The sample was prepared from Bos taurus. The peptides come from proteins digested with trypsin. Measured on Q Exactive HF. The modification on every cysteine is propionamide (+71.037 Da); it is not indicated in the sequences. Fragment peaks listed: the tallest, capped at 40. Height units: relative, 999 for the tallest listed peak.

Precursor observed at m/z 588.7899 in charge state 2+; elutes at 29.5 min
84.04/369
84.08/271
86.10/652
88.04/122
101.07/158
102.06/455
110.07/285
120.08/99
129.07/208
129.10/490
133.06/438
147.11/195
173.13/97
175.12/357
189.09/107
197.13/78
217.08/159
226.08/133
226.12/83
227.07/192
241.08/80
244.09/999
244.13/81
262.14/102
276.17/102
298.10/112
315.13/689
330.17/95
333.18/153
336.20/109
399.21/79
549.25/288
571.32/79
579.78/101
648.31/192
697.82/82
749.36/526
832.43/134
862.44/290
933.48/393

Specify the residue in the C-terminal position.
The residue is lysine (K).

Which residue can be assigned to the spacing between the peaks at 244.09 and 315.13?
The spacing of 71.04 matches alanine (A), whose residue mass is 71.04.

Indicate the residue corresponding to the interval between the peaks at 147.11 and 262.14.
Observed difference: 115.03. Matching residue: aspartate (D). Residue mass: 115.03.

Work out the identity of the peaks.
E-H2O immonium 84.04; K-NH3 immonium 84.08; L/I immonium 86.10; a1+ 88.04; Q immonium 101.07; E immonium 102.06; y1-H2O+ 129.10; y1+ 147.11; SE-CO internal 189.09; SE internal 217.08; b2-H2O+ 226.08; b2-NH3+ 227.07; b2+ 244.09; y2-H2O+ 244.13; y2+ 262.14; b3-NH3+ 298.10; b3+ 315.13; y3+ 333.18; y5+ 549.25; prec-H2O++ 579.78; y6+ 648.31; y7+ 749.36; y8+ 862.44; y9+ 933.48

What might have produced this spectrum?
DQALTVSEADK (confidence 99%)

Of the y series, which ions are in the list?
y1, y2, y3, y5, y6, y7, y8 and y9.

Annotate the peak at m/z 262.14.
What appears at m/z 262.14 is y2+, namely the last 2 residues (DK), charge 1+.